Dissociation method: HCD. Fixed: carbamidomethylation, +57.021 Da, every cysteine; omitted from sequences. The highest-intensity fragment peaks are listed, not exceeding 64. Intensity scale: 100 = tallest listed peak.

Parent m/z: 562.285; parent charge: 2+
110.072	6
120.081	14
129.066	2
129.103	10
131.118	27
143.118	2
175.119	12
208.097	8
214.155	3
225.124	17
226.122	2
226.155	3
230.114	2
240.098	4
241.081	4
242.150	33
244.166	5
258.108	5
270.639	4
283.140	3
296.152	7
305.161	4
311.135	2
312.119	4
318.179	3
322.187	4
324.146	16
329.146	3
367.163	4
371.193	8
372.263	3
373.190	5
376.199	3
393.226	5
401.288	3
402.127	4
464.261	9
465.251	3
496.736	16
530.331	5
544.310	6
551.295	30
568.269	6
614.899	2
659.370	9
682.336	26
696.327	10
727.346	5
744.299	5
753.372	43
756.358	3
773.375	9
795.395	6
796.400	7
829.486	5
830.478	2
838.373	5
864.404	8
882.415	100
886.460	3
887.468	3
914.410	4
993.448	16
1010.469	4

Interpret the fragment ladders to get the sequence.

From precursor m/z 562.285 and charge 2+, the neutral mass comes to 1122.555 Da.

The y series is read from the C-terminus and starts from water plus a proton (19.018):
y1 175.119: +156.101 = R
y2 322.187: +147.068 = F
y3 393.226: +71.039 = A
y4 464.261: +71.035 = A
y5 551.295: +87.034 = S
y6 682.336: +131.041 = M
y7 753.372: +71.036 = A
y8 882.415: +129.043 = E
y9 1010.469: +128.054 = Q
MH+ - last y ion: 113.09 = L/I

The b-ion series, read from the N-terminus, with a start of 1.007 (one proton):
b2 242.150: +241.143 = a gap consistent with L/I + Q
b3 371.193: +129.043 = E

Peptide: LQEAMSAAFR | calculated mass: 1122.549 Da. Telling L from I takes more than these masses.

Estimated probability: 99%
Annotated peaks:
immonium F: 120.08
y1: 175.12
a2: 214.16
b2-NH3: 225.12
int(SAA): 230.11
int(QE-H2O): 240.10
b2: 242.15
int(QE): 258.11
y2-NH3: 305.16
int(QEA-H2O): 311.14
y2: 322.19
int(QEA): 329.15
b3: 371.19
y3-NH3: 376.20
y3: 393.23
y4: 464.26
y9-H2O^2: 496.74
y5: 551.30
y6: 682.34
y7: 753.37
y8-H2O: 864.40
y8: 882.42
y9-NH3: 993.45
y9: 1010.47